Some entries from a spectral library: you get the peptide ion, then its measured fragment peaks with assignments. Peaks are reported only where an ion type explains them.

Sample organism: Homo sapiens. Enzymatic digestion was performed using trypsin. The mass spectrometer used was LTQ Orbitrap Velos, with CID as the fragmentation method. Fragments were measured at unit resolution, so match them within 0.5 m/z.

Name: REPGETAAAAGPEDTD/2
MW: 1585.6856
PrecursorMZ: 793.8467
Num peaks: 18
286.0 13 b2
558.2 17 y5-H2O
576.3 26 y5
633.2 53 y6
634.2 8 y6 M+1
704.2 32 y7
741.3 12 b7
775.3 82 y8
785.1 100 p-H2O^2
812.4 42 b8
813.5 9 b8 M+1
883.4 53 b9
884.4 25 b9 M+1
917.5 8 y10
954.4 87 b10
955.4 48 b10 M+1
1011.6 37 b11
1301.6 15 y14
P(correct): 0.99

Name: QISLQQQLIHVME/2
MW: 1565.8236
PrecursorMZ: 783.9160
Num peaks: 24
424.4 4 b4-H2O
515.1 21 y4
553.4 10 b5-NH3
628.5 18 y5
636.0 44 b11-H2O^2
681.5 10 b6-NH3
741.6 10 y6
774.9 100 p-H2O^2
851.6 5 y7-H2O
869.5 6 y7
922.6 14 b8-NH3
923.8 7 b8-NH3 M+1
980.6 11 y8-NH3
997.7 7 y8
1052.8 8 b9
1053.8 5 b9 M+1
1125.8 6 y9
1172.7 7 b10-NH3
1238.9 6 y10
1271.8 12 b11-NH3
1272.8 7 b11-NH3 M+1
1288.9 6 b11
1325.7 17 y11
1326.8 15 y11 M+1
P(correct): 0.99

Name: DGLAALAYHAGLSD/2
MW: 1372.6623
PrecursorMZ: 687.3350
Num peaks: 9
428.3 47 b5
523.3 63 b6-H2O
577.3 73 b12^2
612.3 70 b7
762.3 100 y7
946.5 62 y9
947.6 35 y9 M+1
1088.6 33 y11
1153.6 72 b12
P(correct): 0.99